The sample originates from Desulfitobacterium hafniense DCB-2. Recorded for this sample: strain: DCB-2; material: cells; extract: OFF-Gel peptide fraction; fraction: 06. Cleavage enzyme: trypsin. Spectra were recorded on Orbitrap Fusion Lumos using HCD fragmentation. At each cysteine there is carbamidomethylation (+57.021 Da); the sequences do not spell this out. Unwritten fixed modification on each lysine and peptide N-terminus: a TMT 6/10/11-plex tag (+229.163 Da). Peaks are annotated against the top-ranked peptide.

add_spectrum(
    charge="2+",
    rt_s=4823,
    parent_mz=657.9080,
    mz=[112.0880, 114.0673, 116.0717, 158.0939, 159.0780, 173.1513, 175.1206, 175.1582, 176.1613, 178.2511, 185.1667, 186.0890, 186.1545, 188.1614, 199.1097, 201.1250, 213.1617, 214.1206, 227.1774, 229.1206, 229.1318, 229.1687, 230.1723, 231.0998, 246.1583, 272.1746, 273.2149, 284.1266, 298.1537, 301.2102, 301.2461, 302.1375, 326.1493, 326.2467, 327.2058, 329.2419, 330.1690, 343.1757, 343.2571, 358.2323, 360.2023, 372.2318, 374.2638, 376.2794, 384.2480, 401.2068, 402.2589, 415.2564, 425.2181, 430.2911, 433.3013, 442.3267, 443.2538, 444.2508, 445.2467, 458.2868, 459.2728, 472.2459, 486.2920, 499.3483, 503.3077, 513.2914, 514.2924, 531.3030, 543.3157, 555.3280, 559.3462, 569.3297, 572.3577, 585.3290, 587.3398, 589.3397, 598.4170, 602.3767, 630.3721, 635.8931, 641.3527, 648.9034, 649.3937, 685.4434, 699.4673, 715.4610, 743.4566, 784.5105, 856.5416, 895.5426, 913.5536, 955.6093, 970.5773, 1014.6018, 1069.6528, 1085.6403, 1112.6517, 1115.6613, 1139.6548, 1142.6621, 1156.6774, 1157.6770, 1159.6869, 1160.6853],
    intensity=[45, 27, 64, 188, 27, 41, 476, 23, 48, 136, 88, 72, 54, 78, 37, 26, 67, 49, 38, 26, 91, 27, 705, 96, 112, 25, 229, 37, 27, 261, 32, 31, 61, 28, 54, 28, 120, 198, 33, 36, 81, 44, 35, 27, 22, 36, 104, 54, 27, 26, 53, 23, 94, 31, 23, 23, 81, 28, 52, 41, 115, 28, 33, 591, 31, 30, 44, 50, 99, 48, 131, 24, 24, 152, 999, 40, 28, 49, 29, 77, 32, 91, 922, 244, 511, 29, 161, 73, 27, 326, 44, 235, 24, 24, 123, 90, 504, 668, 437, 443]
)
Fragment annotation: y1 +R = 175.1206 | y2 +A = 246.1583 | y3 +N = 360.2023 | y4 +V = 459.2728 | y5 +L = 572.3577 | y6 +I = 685.4434 | y7 +V = 784.5105 | y8 +E = 913.5536 | y9 +T = 1014.6018 | b1 +A = 301.2102 | b2 +T = 402.2589 | b3 +E = 531.3030 | b4 +V = 630.3721 | b5 +I = 743.4566 | b6 +L = 856.5416 | b7 +V = 955.6093 | b8 +N = 1069.6528 | y1-NH3 = 158.0939 | y2-NH3 = 229.1318 | y3-NH3 = 343.1757 | y5-NH3 = 555.3280 | y8-H2O = 895.5426 | b2-H2O = 384.2480 | b3-H2O = 513.2914 | a1 = 273.2149 | a2 = 374.2638 | a3 = 503.3077 | a4 = 602.3767 | a5 = 715.4610 | p-H2O^2 = 648.9034 | p-NH3^2 = 649.3937 | int. VI-CO = 185.1667 | int. NA = 186.0890 | int. EV-CO = 201.1250 | int. VI = 213.1617 | int. VN = 214.1206 | int. IL = 227.1774 | int. EV = 229.1206 | int. TE = 231.0998 | int. VIL = 326.2467 | int. LVN = 327.2058 | int. TEV = 330.1690 | int. TEVI = 443.2538 | R-NH3 immonium = 112.0880 | cleaved tag = 230.1723
Peptide: ATEVILVNAR
Estimated probability: 99%
PTMs: only the fixed ones
Formula: C55[13C]4H104N15[15N]O17
Calculated mass: 1313.7870 Da
Precursor error: +11.0 ppm
Share of listed intensity explained: 64%
Cleavages seen: 9 of 9
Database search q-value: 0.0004
Taxon: Desulfitobacterium hafniense
Observed mass: 1313.801 Da
Order not fixed by the main ion series: none